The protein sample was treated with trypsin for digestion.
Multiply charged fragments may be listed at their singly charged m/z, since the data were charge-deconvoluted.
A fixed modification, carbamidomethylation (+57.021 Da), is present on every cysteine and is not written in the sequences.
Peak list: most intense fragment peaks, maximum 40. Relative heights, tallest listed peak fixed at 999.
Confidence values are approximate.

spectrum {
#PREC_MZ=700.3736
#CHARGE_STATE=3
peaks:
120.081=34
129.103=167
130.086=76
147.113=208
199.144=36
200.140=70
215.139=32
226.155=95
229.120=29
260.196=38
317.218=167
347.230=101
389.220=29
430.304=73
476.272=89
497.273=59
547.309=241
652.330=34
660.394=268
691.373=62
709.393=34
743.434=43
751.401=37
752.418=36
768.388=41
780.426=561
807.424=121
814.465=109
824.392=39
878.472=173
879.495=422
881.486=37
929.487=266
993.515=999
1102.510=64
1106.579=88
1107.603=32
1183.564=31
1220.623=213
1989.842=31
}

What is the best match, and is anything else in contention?
KPPPTTSAVNLDAM(+15.99)IAESLK
Assignment confidence: 0.99

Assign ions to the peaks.
147.11 y1, 260.20 y2, 347.23 y3, 476.27 y4, 547.31 y5, 660.39 y6, 807.42 y7, 878.47 y8, 1106.58 y10, 1220.62 y11, 226.16 b2, 709.39 b7, 780.43 b8, 879.50 b9, 497.27 b10++, 129.10 y1-H2O, 130.09 y1-NH3, 743.43 y7-CH4SO, 814.47 y8-CH4SO, 691.37 b7-H2O, 768.39 b15-NH3++, 229.12 internal LD